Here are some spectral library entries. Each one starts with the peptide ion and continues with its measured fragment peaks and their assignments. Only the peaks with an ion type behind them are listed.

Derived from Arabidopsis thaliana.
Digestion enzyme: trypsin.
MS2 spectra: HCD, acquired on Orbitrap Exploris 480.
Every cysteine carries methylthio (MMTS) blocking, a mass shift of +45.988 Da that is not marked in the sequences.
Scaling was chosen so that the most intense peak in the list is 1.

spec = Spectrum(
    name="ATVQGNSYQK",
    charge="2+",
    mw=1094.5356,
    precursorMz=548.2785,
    mz_values=np.array([129.1025,130.0867,136.0759,145.0976,147.1131,155.0818,173.0927,173.1291,183.1132,186.0879,201.1241,228.1350,244.1667,254.1508,257.1616,258.1456,275.1725,292.1303,403.6936,438.2357,525.2677,639.3126,696.3329,806.3854,807.3651,824.3939,923.4614]),
    intensity_values=np.array([0.216,0.083,0.077,0.416,0.322,0.204,0.392,0.311,0.067,0.069,0.055,0.244,0.237,0.472,0.100,0.137,0.170,0.069,0.129,0.105,0.139,0.102,1.000,0.137,0.764,0.701,0.397]),
    annotation=["y(1)-18","y(1)-17","imm Y","a(2)","y(1)","b(2)-18","b(2)","internal TV-28","internal TV-18","internal QG","internal TV","internal VQ","a(3)","b(3)-18","y(2)-18","y(2)-17","y(2)","internal YQ","y(7)-18^2","y(3)","y(4)","y(5)","y(6)","y(7)-18","y(7)-17","y(7)","y(8)"]
)
Assignment confidence: 0.90